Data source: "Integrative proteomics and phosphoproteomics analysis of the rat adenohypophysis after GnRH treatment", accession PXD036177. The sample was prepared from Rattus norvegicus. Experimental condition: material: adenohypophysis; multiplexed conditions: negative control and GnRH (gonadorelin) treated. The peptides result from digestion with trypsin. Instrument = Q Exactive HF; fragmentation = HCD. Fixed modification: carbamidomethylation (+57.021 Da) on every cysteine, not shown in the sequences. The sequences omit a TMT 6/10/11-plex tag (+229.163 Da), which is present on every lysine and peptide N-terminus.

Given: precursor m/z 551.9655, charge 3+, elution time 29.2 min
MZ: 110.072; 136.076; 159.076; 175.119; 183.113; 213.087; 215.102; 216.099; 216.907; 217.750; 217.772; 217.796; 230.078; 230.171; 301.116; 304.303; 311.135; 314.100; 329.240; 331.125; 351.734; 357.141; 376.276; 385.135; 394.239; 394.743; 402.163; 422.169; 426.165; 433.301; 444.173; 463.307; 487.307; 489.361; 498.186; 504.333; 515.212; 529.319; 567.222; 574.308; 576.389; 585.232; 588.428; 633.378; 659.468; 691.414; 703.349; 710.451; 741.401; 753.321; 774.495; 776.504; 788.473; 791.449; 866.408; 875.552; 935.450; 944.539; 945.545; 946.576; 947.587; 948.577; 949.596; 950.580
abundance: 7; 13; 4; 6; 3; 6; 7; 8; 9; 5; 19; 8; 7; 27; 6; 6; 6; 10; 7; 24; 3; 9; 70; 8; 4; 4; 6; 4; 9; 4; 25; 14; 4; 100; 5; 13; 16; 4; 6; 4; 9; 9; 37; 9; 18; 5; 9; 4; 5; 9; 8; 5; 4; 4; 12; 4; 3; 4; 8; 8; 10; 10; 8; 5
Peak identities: 376.276 y1, 463.307 y2, 576.389 y3, 691.414 y4, 788.473 y5, 394.743 y5++, 574.308 b3, 703.349 b4, 866.408 b5, 136.076 immonium Y, 230.171 whole tag
Sequence: SQEEYPDLSK - 99%
Modifications: only the fixed ones
Monoisotopic mass: 1652.8663 Da
Error: +5.0 ppm
Intensity explained: 24%
Bond coverage: 7 of 9
Species: Rattus norvegicus
Measured neutral mass: 1652.875 Da
Stretches of unproven order: S1-E3